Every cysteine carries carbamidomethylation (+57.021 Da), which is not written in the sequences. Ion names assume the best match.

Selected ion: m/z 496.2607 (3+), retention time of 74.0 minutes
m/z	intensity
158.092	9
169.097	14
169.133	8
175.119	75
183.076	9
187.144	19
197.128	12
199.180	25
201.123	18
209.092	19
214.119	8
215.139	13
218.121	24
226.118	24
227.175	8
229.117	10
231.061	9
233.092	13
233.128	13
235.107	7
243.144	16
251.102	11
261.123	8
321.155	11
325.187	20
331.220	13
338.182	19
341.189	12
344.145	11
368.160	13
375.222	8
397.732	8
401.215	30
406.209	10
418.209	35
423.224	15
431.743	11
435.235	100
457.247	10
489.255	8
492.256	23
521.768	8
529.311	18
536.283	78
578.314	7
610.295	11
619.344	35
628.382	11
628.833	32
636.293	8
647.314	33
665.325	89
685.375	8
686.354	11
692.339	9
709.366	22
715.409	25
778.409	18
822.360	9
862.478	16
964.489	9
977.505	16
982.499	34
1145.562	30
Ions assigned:
158.092  y1-NH3
175.119  y1
214.119  b2
218.121  y3 2+
233.128  int. PY-CO
243.144  int. NK
261.123  int. PY
321.155  y2-NH3
325.187  b3-NH3
338.182  y2
368.160  int. YGF
406.209  int. NKY
418.209  y3-NH3
435.235  y3
536.283  y4
647.314  y5-H2O
665.325  y5
692.339  b6-NH3
709.366  b6
778.409  y6
964.489  y8-H2O
982.499  y8
1145.562  y9
Best hit: VNKYGFIETPYR
Certainty: 99%
Elemental formula: C70H103N17O19 | Precursor mass error: -0.9 ppm | Bonds covered: 9 of 11 | Protein match: DNA-directed RNA polymerase subunit beta (rpoB, Q5LMQ5) | Protein positions: 601-612
Looks chimeric with: YDDLDFSVKPER/3 at m/z 495.24, with y3 401.215, y4 529.311, y5 628.382, y6 715.409, y7 862.478, y8 977.505

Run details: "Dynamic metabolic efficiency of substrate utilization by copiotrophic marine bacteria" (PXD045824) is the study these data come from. Species in the dataset: Alteromonas macleodii and Ruegeria pomeroyi DSS-3. Conditions of this sample: strain: DSS-3; material: cells; medium: glucose + acetate. Proteins were subjected to digestion with trypsin. Recorded on Orbitrap Fusion.